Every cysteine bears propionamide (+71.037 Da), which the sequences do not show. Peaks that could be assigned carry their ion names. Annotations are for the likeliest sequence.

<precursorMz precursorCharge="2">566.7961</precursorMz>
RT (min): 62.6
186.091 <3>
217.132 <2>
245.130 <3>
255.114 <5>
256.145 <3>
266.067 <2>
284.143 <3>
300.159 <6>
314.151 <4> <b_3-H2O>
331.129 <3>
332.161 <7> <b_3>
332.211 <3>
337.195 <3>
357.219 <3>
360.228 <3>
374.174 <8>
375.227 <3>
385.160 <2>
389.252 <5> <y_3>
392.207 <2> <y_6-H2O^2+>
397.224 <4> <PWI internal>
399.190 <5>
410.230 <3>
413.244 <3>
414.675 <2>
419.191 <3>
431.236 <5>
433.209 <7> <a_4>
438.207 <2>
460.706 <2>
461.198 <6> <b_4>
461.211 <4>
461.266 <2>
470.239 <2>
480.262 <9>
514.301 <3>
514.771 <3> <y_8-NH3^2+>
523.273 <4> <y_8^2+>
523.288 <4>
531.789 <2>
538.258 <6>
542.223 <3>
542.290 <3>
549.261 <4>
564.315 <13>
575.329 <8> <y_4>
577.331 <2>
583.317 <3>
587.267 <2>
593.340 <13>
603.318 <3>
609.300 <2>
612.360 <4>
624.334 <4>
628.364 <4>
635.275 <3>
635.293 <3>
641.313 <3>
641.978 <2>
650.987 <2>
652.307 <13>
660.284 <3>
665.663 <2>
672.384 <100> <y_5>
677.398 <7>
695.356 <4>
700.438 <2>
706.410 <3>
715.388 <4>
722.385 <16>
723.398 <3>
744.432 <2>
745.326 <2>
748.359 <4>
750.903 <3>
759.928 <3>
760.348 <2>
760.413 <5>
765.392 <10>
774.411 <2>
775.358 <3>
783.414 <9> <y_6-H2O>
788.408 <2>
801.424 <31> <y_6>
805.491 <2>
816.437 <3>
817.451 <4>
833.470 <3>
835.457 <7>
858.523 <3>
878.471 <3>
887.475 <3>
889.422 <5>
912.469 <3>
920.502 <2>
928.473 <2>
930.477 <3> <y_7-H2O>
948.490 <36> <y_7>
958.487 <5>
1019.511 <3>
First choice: SPFEPWITR
Confidence in the match: 99%
Competing matches: none close
Elemental formula: C54H77N13O14
Calculated mass: 1131.5713 Da
Error: +5.6 ppm
Matched intensity: 41%
Backbone bonds with an ion: 6 of 8
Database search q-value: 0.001
From protein: NADH dehydrogenase [ubiquinone] 1 alpha subcomplex subunit 9, mitochondrial (NDUFA9, Q16795)
Position in protein: 308-316
Cleavage: one end was not made by the enzyme

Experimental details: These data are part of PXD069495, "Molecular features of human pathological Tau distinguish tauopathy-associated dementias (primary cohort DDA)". Derived from Homo sapiens. Conditions of this sample: material: cerebral cortex; clinical group: Alzheimer disease; extract: sarkosyl-insoluble fraction. Proteins were digested with trypsin. MS instrument: timsTOF Pro.